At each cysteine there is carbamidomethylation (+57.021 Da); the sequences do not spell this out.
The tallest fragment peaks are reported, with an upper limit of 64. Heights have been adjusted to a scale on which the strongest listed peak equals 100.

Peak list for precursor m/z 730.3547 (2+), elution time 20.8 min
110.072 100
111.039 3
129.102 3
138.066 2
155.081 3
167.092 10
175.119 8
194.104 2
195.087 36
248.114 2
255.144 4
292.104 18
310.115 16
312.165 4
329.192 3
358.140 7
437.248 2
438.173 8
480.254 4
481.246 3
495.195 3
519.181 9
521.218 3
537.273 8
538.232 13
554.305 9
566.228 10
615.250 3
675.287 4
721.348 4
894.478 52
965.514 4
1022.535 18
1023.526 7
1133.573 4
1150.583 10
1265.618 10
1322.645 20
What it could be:
* HGDQGAPGSVGPAGPR	99%
Mods: none | Mass error: -1.1 ppm | Bonds covered: 9 of 15 | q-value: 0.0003 | Source protein: Collagen alpha-2(I) chain (COL1A2, P08123) | Position in protein: 1038-1053 | Observed mass: 1458.695 Da | Residues the ladder does not order: P7-V10, G11-A13, G14-P15
Labelled peaks: 110.072: imm. H, 155.081: int(PG), 167.092: a2, 175.119: y1, 195.087: b2, 255.144: y2-NH3, 292.104: b3-H2O, 310.115: b3, 312.165: y3-NH3, 329.192: y3, 438.173: b4, 480.254: y5-NH3, 495.195: b5, 537.273: y6-NH3, 538.232: a6, 554.305: y6, 566.228: b6, 721.348: parent-H2O++, 894.478: y10, 965.514: y11, 1022.535: y12, 1133.573: y13-NH3, 1150.583: y13, 1265.618: y14, 1322.645: y15

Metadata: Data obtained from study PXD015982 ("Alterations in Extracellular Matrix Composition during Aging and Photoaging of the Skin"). Sample origin: Homo sapiens. Enzyme: trypsin. Measured on LTQ Orbitrap Velos.